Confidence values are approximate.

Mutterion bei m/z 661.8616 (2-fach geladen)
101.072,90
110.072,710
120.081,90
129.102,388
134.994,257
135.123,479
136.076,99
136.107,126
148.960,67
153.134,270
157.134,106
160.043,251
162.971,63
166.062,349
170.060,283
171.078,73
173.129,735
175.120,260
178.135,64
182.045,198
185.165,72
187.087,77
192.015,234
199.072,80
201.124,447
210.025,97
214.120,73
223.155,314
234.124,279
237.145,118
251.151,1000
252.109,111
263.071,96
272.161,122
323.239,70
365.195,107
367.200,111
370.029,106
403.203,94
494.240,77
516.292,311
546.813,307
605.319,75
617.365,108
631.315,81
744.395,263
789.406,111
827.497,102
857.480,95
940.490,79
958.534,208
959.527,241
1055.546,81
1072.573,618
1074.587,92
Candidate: LHNTIIDINNR (prob. 99%)
Modifications: none; Theoretical neutral mass: 1321.7102 Da; Precursor mass error: -1.2 ppm; Intensity explained: 37%; Backbone bonds with an ion: 9 of 10; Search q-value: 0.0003; Protein match: Structural maintenance of chromosomes protein 4 (Smc4, Q8CG47); Location: 885-895; Species: Mus musculus; Order taken from the database: none
Assigned peaks:
ion	m/z
y1	175.120
y3	403.203
y4	516.292
y5	631.315
y6	744.395
y7	857.480
y8	958.534
y9	1072.573
y10^2+	605.319
b2	251.151
b3	365.195
y9-NH3	1055.546
a2	223.155
imm(H)	110.072

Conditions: Biological source: Mus musculus. Sample details: material: embryonic stem cells; silac mix: Tet1 FLAG IP (light) vs empty vector IP (heavy). Digestion enzyme: trypsin. Instrument and fragmentation method: LTQ Orbitrap Velos, HCD.